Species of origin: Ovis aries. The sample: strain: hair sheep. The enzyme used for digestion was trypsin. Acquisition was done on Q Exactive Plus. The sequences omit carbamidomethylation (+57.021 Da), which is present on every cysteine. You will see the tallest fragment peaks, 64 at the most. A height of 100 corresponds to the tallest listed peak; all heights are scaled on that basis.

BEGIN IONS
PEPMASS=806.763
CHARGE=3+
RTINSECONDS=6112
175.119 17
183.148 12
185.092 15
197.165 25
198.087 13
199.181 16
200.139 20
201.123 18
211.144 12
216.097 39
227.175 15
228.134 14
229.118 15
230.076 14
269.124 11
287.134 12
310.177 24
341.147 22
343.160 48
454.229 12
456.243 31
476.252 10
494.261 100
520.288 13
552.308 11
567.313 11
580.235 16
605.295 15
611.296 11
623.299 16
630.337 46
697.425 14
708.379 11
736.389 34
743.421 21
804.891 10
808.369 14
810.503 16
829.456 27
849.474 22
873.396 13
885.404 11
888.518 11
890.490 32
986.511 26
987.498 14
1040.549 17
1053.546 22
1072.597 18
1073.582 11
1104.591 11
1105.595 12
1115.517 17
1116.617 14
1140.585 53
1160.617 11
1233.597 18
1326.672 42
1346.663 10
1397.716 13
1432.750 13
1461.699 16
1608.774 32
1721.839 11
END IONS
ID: KILDNLIFDLSCHIIEPSYK
Probability: 99%
PTMs: only the fixed ones | Chemical formula: C111H176N26O32S | Bond coverage: 11 of 19 | Measured neutral mass: 2417.267 Da | Order not fixed by the main ion series: K1-L6, S11-C12, P17-S18, Y19-K20
Explained peaks: 494.261 y4 | 343.160 internal LDN | 736.389 y6 | 1608.774 y13 | 456.243 internal ILDN | 986.511 y8 | 310.177 y2 | 849.474 y7 | 1233.597 y10 | 1072.597 b9 | 623.299 y5 | 810.503 b7 | 1461.699 y12 | 605.295 y5-H2O | 697.425 b6 | 1432.750 b12 | 567.313 b5-NH3 | 1721.839 y14 | 708.379 b12-NH3++ | 476.252 y4-H2O | 804.891 y13++ | 1346.663 y11